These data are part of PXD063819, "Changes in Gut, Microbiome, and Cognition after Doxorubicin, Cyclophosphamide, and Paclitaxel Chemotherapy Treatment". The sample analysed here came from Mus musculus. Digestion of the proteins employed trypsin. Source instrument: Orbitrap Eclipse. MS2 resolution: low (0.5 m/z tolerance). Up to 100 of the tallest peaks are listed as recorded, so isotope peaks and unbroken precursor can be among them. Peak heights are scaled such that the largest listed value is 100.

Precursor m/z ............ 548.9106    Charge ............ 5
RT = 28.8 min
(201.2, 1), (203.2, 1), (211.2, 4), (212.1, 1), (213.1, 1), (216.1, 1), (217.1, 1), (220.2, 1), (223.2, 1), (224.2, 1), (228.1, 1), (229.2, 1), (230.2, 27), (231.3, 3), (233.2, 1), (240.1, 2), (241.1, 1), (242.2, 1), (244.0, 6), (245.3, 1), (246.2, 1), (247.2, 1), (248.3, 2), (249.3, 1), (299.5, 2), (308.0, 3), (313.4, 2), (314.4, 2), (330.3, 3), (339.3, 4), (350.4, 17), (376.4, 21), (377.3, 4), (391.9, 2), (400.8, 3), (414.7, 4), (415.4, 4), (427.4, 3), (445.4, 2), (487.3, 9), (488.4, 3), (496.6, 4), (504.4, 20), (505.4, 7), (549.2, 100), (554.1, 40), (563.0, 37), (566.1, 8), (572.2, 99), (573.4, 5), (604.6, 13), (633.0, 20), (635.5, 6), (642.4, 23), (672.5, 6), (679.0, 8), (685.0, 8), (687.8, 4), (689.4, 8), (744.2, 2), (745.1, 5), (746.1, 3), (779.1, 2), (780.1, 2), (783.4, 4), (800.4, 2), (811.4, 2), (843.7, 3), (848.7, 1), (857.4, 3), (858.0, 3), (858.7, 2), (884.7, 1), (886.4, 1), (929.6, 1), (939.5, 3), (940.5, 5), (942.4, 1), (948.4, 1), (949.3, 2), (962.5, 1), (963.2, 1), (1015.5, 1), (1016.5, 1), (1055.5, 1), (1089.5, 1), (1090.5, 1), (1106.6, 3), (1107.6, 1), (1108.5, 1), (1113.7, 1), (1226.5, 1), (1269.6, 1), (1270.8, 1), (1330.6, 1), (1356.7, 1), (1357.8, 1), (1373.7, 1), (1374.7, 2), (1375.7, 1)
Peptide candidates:
* (tmt)-VRVDEYDYSK(tmt)PIQGQQK(tmt) [very high, 99%]
Mods: a TMT 6/10/11-plex tag on the N-terminus, a TMT 6/10/11-plex tag on K10 and a TMT 6/10/11-plex tag on K17
Elemental formula: C114[13C]12H201N28[15N]3O36
Explained intensity: 48%
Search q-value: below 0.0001
From protein: Succinate dehydrogenase [ubiquinone] flavoprotein subunit, mitochondrial (Sdha, Q8K2B3)
Protein positions: 599-615
Stretches of unproven order: V1-D4, E5-D7, G14-Q15
Peak labels: b4++ = 350.4; y1 = 376.4; y1 M+1 = 377.3; y2-NH3 = 487.3; y2-NH3 M+1 = 488.4; y2 = 504.4; y2 M+1 = 505.4; b7++ = 554.1; b10-H2O+++ or b3-H2O = 566.1; b10+++ = 572.2; b11+++ = 604.6; b8++ = 635.5; b12+++ = 642.4; y4-NH3 = 672.5; b9++ = 679.0; y4 = 689.4; b5-NH3 = 811.4; b7 = 1106.6; b7 M+1 = 1107.6